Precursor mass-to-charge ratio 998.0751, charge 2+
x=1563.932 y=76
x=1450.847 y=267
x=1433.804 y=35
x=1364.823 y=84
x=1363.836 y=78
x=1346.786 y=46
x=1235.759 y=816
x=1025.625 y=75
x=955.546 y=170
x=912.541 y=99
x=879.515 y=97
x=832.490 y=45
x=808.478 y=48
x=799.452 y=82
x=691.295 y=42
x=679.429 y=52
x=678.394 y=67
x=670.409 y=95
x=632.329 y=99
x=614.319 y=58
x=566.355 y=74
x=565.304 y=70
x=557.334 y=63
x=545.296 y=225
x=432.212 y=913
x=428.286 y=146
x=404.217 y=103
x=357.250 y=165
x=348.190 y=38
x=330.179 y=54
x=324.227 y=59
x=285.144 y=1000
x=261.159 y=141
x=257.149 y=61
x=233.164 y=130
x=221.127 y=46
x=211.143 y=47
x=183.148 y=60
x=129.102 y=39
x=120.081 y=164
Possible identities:
* [Acetyl]-EIFLSQPILLELEAPLK	0.99
PTMs: acetylation on the N-terminus
Elemental formula: C95H155N19O27
Share of listed intensity explained: 86%
Bond coverage: 12 of 16
Measured neutral mass: 1994.136 Da
Fragment ions: 285.144: b2, 432.212: b3, 1235.759: y11, 1450.847: y13, 545.296: b4, 357.250: y3, 120.081: Imm-F, 428.286: y4, 261.159: internal IF, 233.164: internal IF-CO, 404.217: a3, 912.541: y8, 632.329: b5, 670.409: y6, 799.452: y7, 1563.932: y14, 1025.625: y9, 566.355: internal PILLE, 557.334: y5, 257.149: a2, 183.148: internal PI-CO, 324.227: internal PIL, 614.319: b5-H2O, 330.179: internal FLS-H2O, 211.143: internal PI, 1346.786: y12-NH3, 129.102: y1-H2O, 348.190: internal FLS

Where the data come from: The sample was prepared from Homo sapiens. The protease here was trypsin. Ion dissociation was performed by HCD.